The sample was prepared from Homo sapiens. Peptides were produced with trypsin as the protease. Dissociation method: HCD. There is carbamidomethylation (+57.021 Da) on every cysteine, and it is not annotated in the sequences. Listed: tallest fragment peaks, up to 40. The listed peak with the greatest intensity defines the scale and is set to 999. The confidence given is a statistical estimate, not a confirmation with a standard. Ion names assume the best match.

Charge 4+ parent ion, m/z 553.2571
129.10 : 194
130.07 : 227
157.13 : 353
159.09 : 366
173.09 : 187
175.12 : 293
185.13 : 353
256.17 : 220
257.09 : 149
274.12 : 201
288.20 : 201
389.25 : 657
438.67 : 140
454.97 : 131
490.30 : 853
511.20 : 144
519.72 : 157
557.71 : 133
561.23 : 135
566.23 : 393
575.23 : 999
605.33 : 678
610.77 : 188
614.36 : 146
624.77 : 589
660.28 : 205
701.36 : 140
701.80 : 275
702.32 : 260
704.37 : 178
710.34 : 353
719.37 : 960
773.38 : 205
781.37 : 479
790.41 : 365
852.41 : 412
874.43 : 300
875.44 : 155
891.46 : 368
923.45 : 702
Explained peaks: 175.12 (y1 +R), 288.20 (y2 +L), 389.25 (y3 +T), 490.30 (y4 +T), 605.33 (y5 +D), 719.37 (y6 +N), 790.41 (y7 +A), 891.46 (y8 +T), 274.12 (b2 +WS), 511.20 (b8^2), 575.23 (b9^2 +Q), 624.77 (b10^2 +V), 660.28 (b11^2 +A), 701.36 (y6-H2O), 773.38 (y7-NH3), 874.43 (y8-NH3), 566.23 (b9-H2O^2), 701.80 (b12-H2O^2), 173.09 (internal-AT), 159.09 (imm(W))
Possible sequences:
1. WSPHHN(deam)CTQVATANDTTLR (90%)
2. WSPHHNCTQ(deam)VATANDTTLR (10%)
Same sequence; the site is what is uncertain.
Modifications: deamidation on N6
Formula: C92H140N30O32S
Share of listed intensity explained: 62%
Species: Homo sapiens
Residues the ladder does not order: W1-S2, P3-T8